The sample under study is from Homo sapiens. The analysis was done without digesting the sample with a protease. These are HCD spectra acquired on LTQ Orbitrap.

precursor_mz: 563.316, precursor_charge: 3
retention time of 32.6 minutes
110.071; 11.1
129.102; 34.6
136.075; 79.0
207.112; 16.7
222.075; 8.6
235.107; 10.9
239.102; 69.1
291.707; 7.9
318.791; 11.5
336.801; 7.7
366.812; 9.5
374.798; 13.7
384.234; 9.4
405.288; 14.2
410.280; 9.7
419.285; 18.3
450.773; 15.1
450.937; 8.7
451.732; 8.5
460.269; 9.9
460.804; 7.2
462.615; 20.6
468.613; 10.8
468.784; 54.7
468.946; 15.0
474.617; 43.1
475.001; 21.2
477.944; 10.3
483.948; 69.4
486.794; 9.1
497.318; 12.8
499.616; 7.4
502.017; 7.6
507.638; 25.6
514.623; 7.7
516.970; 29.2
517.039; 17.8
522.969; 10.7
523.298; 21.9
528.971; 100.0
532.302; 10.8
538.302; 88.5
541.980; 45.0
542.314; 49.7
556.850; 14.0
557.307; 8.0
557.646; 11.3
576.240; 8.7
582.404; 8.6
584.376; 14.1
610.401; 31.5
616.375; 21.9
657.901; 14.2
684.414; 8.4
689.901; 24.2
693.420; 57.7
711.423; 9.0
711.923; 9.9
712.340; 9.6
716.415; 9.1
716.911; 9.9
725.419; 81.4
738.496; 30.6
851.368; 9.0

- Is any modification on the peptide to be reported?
  Yes, oxidation on M8.

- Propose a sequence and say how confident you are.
  INRIIKVM(+15.99)KHEAYG (confident, 99%)

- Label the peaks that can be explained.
  110.071 imm(H) | 136.075 imm(Y) | 239.102 y2 | 384.234 b3 | 410.280 b7-H2O++ | 419.285 b7++ | 497.318 b4 | 541.980 p-CH4SO+++ | 542.314 p-CH4SO+++ isotope | 556.850 b9++ | 557.307 p-H2O+++ | 557.646 p-H2O+++ isotope | 576.240 y5 | 582.404 a5 | 610.401 b5 | 616.375 b10-H2O++ | 689.901 b11++ | 716.415 b12-H2O++ | 716.911 b12-NH3++ | 725.419 b12++ | 738.496 b6 | 851.368 y7

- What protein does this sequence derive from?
  Collagen alpha-2(VI) chain (COL6A2, P12110), residues 231 to 244.

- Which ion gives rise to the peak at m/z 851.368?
  The m/z 851.368 peak is y7, meaning the last 7 residues (MKHEAYG), charge 1+.